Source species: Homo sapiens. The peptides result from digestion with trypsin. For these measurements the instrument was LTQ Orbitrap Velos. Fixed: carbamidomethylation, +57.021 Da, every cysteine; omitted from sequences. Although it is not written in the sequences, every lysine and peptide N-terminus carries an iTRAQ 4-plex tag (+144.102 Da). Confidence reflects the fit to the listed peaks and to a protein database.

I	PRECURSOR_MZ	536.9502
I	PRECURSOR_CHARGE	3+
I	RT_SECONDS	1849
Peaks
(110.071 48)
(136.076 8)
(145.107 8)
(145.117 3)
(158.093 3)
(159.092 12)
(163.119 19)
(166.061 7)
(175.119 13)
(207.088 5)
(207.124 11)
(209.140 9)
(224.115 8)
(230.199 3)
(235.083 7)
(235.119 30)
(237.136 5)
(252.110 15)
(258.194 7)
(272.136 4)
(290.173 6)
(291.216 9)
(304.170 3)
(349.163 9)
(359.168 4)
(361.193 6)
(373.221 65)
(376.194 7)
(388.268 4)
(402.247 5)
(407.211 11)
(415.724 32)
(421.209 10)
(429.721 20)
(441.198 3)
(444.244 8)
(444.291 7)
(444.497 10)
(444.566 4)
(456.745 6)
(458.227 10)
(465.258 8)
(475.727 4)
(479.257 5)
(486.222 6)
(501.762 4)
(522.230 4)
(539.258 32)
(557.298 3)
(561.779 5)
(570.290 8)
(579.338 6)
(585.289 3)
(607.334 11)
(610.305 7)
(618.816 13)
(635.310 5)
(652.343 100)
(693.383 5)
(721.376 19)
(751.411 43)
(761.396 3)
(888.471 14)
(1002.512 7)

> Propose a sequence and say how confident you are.
LDPHNHVLYSNR (confidence 0.99)

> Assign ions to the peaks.
110.071 (imm(H)), 136.076 (imm(Y)), 158.093 (y1-NH3), 175.119 (y1), 207.124 (internal PH-CO), 209.140 (internal HV-CO), 224.115 (internal HN-CO), 230.199 (a1), 235.119 (internal PH), 237.136 (internal HV), 252.110 (internal HN), 258.194 (b1), 272.136 (y2-NH3), 304.170 (b4^2), 349.163 (internal PHN), 359.168 (y3-NH3), 361.193 (b5^2), 373.221 (b2), 376.194 (y3), 421.209 (b6-NH3^2), 429.721 (b6^2), 479.257 (b7^2), 486.222 (internal PHNH), 501.762 (y8^2), 522.230 (y4-NH3), 539.258 (y4), 561.779 (y9-NH3^2), 570.290 (y9^2), 579.338 (a4), 585.289 (internal PHNHV), 607.334 (b4), 610.305 (y10-NH3^2), 618.816 (y10^2), 635.310 (y5-NH3), 652.343 (y5), 693.383 (a5), 721.376 (b5), 751.411 (y6), 888.471 (y7), 1002.512 (y8)

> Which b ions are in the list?
b1, b2, b4, b5, b6 and b7.

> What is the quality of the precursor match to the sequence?
The calculated m/z equals 536.9503; accordingly, the error equals -0.2 ppm.

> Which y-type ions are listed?
y1, y3, y4, y5, y6, y7, y8, y9 and y10.

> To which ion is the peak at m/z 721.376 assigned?
The signal at m/z 721.376 corresponds to b5, namely the first 5 residues (LDPHN), charge 1+.